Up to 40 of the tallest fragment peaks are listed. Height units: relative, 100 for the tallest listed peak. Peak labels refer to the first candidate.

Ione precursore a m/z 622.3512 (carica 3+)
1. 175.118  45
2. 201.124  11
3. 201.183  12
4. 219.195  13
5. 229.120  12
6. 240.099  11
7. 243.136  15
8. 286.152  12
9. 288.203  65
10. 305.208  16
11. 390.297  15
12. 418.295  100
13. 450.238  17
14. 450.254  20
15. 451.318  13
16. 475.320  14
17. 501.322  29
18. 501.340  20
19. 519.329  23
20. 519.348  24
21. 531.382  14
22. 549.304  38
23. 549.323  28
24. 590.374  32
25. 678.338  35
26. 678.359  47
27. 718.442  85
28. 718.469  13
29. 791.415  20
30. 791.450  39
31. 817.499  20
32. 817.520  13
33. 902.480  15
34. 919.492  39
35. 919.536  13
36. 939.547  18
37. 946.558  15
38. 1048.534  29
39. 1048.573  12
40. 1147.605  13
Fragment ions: 175.12 (y1), 450.25 (y3), 549.32 (y4), 678.36 (y5), 791.45 (y6), 919.49 (y7), 1048.53 (y8), 1147.61 (y9), 418.30 (b1), 519.35 (b2), 590.37 (b3), 718.44 (b4), 817.50 (b5), 946.56 (b6), 286.15 (y2-NH3), 902.48 (y7-NH3), 501.34 (b2-H2O), 390.30 (a1), 201.12 (internal-VE-CO), 229.12 (internal-VE), 243.14 (internal-LE)
Potential peptides: {"(+304.21)-LTAQVEQLEVFQR": "almost certain, 99%"}
Formula: C76[13C]7H137N22[15N]O25
Calculated mass: 1864.0361 Da
Precursor mass error: -2.3 ppm
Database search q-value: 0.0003
Residues the ladder does not order: F11-Q12

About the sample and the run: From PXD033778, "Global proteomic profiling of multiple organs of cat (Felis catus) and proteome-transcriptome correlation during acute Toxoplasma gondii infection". The sample comes from Felis catus. The sample: time: 7 days post-infection. Proteolytic enzyme: trypsin. The instrument was TripleTOF 5600.